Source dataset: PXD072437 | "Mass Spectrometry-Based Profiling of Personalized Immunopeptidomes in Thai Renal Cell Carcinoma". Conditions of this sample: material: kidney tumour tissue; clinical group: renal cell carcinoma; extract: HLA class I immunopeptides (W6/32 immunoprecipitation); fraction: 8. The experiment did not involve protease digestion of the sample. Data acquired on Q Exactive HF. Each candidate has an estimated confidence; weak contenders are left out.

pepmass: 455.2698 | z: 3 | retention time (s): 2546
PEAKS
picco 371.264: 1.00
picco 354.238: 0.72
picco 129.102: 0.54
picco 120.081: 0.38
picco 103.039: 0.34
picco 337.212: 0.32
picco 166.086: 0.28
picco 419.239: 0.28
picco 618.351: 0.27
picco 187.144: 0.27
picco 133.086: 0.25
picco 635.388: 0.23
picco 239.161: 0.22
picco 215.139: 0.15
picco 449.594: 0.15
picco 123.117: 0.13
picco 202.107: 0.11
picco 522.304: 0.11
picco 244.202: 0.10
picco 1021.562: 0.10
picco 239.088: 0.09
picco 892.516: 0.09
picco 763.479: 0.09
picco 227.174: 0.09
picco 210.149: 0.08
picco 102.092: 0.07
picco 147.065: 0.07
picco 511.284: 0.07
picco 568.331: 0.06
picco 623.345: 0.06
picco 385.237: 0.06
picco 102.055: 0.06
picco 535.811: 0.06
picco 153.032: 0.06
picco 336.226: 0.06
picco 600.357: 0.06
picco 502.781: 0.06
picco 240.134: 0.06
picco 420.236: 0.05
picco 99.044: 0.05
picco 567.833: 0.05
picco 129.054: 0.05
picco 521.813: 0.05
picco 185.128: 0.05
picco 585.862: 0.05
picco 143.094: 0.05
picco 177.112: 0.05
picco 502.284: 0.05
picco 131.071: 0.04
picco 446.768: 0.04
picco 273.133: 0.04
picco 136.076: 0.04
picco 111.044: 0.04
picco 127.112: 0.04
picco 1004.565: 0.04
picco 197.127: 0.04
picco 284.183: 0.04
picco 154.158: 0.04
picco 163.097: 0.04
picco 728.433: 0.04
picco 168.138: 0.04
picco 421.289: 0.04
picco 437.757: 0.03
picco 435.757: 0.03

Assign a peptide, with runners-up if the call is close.
* KTLEEKLRSLF, firm

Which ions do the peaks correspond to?
y1 at 166.086 | y4 at 522.304 | y5 at 635.388 | y6 at 763.479 | y7 at 892.516 | y7^2 at 446.768 | y8 at 1021.562 | y8^2 at 511.284 | y9^2 at 567.833 | y10^2 at 618.351 | y7-H2O^2 at 437.757 | y8-H2O^2 at 502.284 | y8-NH3^2 at 502.781 | p-NH3^3 at 449.594 | imm E at 102.055 | imm F at 120.081 | y9^2 M+1 at 568.331

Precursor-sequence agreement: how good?
Theory gives m/z 455.2696; the error is then +0.3 ppm.